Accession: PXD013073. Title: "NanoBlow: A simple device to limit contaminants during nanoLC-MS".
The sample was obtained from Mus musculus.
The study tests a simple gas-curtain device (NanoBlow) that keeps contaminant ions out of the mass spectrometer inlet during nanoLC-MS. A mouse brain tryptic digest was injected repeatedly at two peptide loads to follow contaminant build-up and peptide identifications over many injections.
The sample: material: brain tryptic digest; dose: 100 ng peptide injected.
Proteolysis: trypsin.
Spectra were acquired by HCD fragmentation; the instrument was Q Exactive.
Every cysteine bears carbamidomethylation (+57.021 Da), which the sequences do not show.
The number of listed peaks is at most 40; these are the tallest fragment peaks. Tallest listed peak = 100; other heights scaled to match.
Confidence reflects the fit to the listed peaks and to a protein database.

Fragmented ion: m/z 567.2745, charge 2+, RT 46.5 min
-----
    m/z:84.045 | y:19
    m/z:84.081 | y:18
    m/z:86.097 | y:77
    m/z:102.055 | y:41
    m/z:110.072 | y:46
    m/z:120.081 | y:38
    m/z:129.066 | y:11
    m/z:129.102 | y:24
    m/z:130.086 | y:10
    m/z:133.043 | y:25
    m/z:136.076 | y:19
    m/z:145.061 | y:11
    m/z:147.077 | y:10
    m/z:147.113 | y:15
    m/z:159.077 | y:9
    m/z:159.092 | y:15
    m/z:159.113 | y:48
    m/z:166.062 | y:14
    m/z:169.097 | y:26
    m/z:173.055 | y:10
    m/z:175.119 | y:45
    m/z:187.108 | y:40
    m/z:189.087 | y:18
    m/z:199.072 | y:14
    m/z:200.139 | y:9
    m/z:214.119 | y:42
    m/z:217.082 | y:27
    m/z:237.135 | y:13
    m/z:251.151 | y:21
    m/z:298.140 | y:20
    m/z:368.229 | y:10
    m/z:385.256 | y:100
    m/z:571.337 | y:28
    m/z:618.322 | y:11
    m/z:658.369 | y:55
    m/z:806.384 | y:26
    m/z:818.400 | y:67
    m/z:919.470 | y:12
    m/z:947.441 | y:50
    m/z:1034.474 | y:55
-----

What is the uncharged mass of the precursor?
Using (m/z − 1.00728) × 2, the mass is 1132.534 Da.

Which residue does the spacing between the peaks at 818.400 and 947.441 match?
The gap is 129.041, which matches glutamate (E), residue mass 129.043.

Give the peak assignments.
{"y3": 385.26, "imm(L/I)": 86.10, "y6": 818.40, "y8": 1034.47, "y5": 658.37, "y7": 947.44, "a2": 159.11, "y1": 175.12, "imm(E)": 102.06, "b2": 187.11, "y4": 571.34, "internal SE": 217.08, "b2-H2O": 169.10, "imm(C(cam))": 133.04, "b3-H2O": 298.14, "imm(E-H2O)": 84.05, "internal SE-CO": 189.09, "imm(W)": 159.09, "internal SE-H2O": 199.07, "y3-NH3": 368.23}

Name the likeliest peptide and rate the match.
{"VSECSWPIR": "high"}

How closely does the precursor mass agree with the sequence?
Theory gives m/z 567.2740; the error is then +0.8 ppm.

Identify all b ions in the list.
b2.

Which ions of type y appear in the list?
y1, y3, y4, y5, y6, y7 and y8.

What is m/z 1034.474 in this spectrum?
The ion y8 accounts for m/z 1034.474: the last 8 residues (SECSWPIR), charge 1+.